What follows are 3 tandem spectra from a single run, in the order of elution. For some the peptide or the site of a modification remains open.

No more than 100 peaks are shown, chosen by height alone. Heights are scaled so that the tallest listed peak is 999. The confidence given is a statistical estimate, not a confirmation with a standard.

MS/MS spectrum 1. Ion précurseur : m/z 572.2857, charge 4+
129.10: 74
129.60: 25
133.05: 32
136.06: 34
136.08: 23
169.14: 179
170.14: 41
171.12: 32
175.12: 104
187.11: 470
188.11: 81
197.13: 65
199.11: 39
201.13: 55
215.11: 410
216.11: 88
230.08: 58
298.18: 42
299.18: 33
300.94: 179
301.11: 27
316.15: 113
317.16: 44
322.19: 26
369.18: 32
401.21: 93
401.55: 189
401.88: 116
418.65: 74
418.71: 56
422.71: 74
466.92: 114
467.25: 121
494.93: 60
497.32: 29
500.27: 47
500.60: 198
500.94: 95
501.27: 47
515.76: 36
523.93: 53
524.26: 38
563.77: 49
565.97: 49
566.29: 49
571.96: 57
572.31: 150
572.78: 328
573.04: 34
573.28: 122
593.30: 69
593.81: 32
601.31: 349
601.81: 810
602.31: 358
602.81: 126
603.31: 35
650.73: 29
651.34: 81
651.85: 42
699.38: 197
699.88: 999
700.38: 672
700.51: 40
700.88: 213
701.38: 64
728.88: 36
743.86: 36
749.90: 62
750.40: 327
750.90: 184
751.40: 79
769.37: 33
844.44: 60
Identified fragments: no ion series assigned
Peptide candidates: no confident match
Measured neutral mass: 2285.114 Da

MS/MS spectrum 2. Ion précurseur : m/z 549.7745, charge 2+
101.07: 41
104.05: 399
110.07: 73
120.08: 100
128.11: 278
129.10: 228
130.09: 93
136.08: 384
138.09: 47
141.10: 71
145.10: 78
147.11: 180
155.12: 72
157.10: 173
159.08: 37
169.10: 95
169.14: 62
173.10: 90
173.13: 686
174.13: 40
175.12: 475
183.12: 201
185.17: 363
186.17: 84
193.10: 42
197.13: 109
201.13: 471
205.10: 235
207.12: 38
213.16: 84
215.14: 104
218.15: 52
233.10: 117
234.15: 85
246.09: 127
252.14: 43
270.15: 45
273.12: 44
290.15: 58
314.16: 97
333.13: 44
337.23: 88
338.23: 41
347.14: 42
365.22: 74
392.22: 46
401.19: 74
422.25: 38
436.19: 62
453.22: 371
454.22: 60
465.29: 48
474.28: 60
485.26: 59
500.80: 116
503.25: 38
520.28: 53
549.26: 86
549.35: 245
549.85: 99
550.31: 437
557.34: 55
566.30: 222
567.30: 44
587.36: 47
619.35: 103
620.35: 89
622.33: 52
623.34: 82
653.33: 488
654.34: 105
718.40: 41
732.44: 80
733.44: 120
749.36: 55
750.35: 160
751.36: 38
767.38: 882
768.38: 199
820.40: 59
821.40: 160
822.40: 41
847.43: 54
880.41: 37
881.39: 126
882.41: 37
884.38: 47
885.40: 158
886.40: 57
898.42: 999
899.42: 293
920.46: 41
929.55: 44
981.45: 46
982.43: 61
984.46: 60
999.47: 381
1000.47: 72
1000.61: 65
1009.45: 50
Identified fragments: {"104.05": "imm. M", "136.08": "imm. Y", "173.13": "a2", "174.13": "a2 13C", "175.12": "y1", "183.12": "b2-H2O", "201.13": "b2", "273.12": "y2-NH3", "290.15": "y2", "333.13": "int. M[+15.9949]NA", "436.19": "y3-NH3", "453.22": "y3", "454.22": "y3 13C", "566.30": "y4", "567.30": "y4 13C", "880.41": "y7-H2O", "881.39": "y7-NH3", "898.42": "y7", "899.42": "y7 13C", "981.45": "y8-H2O", "999.47": "y8", "1000.47": "y8 13C"}
Peptide candidates: {"VTM[+15.9949]NAIYDR": "very likely"}
Backbone bonds with an ion: 6 of 8; Measured neutral mass: 1097.534 Da

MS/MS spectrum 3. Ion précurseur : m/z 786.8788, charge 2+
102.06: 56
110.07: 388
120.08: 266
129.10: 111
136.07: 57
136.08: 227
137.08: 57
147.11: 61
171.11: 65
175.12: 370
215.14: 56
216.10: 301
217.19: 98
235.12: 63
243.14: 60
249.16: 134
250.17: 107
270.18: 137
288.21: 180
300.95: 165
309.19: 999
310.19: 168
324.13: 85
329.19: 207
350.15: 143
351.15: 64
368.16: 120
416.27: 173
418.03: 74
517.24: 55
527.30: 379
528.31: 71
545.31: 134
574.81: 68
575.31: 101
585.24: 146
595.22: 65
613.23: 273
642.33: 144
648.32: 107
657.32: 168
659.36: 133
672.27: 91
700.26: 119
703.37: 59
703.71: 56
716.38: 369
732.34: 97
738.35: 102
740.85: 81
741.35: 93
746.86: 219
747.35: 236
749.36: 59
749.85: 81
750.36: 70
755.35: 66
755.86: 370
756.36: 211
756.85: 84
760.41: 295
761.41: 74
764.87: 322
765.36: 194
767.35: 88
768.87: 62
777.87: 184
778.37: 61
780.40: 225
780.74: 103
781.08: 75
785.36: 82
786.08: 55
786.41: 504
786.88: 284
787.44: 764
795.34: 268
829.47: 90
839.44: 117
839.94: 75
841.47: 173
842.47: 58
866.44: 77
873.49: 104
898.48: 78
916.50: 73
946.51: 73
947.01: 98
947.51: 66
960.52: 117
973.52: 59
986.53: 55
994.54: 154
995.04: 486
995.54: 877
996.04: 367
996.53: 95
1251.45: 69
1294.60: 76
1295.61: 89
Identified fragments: no ion series assigned
Peptide candidates: unassigned
Measured neutral mass: 1571.743 Da

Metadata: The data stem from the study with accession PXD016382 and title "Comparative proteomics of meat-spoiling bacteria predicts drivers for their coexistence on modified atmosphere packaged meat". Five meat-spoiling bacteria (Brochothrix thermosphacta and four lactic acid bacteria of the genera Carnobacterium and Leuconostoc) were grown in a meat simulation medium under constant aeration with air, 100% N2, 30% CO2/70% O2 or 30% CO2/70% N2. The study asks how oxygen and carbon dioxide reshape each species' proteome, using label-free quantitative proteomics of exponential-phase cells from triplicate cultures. Sample details: material: bacterial cells; medium: meat simulation medium; time: exponential growth phase. The protease here was trypsin. Peptides were fragmented with HCD and the spectra were recorded on Q Exactive HF-X.